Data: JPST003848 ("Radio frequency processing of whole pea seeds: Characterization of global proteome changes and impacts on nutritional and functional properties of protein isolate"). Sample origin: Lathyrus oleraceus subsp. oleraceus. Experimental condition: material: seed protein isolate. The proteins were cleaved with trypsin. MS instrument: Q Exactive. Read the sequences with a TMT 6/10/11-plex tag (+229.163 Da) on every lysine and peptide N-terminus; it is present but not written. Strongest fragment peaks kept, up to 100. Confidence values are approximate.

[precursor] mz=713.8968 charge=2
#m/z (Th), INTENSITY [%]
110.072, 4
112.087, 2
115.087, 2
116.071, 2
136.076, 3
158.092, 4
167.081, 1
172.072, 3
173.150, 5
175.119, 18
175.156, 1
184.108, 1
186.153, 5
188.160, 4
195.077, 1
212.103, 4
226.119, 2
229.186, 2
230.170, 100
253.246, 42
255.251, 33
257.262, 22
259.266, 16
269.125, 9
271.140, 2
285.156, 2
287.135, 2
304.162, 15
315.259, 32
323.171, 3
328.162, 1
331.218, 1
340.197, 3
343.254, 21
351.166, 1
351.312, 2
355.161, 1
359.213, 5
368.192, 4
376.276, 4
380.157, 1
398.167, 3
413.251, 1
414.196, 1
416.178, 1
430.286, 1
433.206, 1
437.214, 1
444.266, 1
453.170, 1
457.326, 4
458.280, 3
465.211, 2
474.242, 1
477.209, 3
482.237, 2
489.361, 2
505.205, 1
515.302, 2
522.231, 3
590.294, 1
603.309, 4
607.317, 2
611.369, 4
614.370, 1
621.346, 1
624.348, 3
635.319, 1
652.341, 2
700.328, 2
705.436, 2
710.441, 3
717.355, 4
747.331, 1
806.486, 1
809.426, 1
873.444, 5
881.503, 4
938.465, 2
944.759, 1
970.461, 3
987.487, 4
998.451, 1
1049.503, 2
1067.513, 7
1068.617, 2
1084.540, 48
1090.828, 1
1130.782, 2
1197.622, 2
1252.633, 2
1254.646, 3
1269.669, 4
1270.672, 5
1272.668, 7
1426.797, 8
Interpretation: IPNGVNGIEER
Confidence: 99%
Modifications: only the fixed ones | Cleavages seen: 10 of 10 | Measured neutral mass: 1425.779 Da
Assignments:
112.087 → imm R-NH3
158.092 → y1-NH3
175.119 → y1
230.170 → tag ion
269.125 → int(PNG)
271.140 → int(NGV)
285.156 → int(NGI)
287.135 → y2-NH3
304.162 → y2
315.259 → a1
328.162 → int(GVNG)
343.254 → b1
368.192 → int(PNGV)
414.196 → int(NGIE)
416.178 → y3-NH3
433.206 → y3
482.237 → int(PNGVN)
603.309 → y5
611.369 → b4
700.328 → y6-NH3
710.441 → b5
717.355 → y6
873.444 → y8
881.503 → b7
970.461 → y9-NH3
987.487 → y9
1067.513 → y10-NH3
1084.540 → y10